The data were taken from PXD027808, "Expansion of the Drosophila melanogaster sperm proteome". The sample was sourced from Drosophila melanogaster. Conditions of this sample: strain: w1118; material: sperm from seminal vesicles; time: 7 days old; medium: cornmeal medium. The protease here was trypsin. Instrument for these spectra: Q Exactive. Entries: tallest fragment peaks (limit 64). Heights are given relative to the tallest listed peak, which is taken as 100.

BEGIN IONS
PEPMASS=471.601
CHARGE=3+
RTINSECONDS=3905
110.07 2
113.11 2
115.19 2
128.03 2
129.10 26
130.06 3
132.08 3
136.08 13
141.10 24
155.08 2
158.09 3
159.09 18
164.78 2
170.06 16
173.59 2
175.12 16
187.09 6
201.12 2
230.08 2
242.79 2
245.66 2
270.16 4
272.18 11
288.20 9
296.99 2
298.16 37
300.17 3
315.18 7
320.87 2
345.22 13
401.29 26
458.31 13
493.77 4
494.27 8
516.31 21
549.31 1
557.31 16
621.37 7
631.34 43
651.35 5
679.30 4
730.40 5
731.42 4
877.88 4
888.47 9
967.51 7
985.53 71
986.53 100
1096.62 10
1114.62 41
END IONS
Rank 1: LWKPGTVDDIIR (confident, 98%)
Modifications: none
Molecular formula: C65H105N17O18
Bond coverage: 9 of 11
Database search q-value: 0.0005
Protein: MIP05510p (CG12973, Q9VP43)
Location: 553-564
Organism: Drosophila melanogaster
Observed mass: 1411.781 Da
Order not shown by the fragments: L1-W2, G5-T6
Labelled peaks: 985.53 y9, 631.34 y5, 401.29 y3, 516.31 y4, 159.09 immonium W, 175.12 y1, 557.31 y10(2+), 272.18 a2, 288.20 y2, 888.47 y8, 315.18 internal-WK, 967.51 y9-H2O, 730.40 y6, 300.17 b2, 158.09 y1-NH3, 155.08 internal-PG
Apparently also in the isolation window: SLHEDPLYIGLR/3 at m/z 471.59, with 201.12 b2, 345.22 y3, 458.31 y4, 621.37 y5, 679.30 b6